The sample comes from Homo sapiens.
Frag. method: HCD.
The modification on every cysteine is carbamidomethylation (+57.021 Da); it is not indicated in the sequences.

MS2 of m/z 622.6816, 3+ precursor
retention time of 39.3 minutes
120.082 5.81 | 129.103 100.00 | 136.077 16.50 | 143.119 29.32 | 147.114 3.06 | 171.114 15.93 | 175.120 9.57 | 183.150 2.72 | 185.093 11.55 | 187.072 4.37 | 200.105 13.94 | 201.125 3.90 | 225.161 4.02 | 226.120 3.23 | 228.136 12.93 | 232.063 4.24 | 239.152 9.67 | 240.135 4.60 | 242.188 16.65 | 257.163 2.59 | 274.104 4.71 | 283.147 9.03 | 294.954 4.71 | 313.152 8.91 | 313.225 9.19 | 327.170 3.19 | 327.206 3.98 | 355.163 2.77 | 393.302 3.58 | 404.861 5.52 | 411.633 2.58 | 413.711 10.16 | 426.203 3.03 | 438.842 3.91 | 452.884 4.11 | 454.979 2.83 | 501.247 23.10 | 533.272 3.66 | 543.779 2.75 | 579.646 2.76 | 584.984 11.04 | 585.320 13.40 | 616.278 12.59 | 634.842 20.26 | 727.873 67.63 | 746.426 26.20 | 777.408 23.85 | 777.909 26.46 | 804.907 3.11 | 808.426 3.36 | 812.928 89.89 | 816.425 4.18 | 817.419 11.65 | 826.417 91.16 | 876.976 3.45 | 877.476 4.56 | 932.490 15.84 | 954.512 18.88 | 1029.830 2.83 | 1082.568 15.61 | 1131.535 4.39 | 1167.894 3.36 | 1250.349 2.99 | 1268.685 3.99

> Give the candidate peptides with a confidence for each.
LKAVGESVQKPLDYYR 99%

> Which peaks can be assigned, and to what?
imm Y (136.077); AV-28 internal (143.119); AV internal (171.114); y1 (175.120); GE internal (187.072); b2-17 (225.161); VQ internal (228.136); b2 (242.188); QK internal (257.163); GES internal (274.104); b3 (313.225); y6^2 (413.711); y3 (501.247); y8-17^2 (533.272); y15^3 (584.984); y15^3 M+1 (585.320); y4 (616.278); y10^2 (634.842); y12^2 (727.873); y13^2 (777.408); y13^2 M+1 (777.909); y14^2 (812.928); y6 (826.417); y15^2 (876.976); y15^2 M+1 (877.476); y7 (954.512); y8 (1082.568)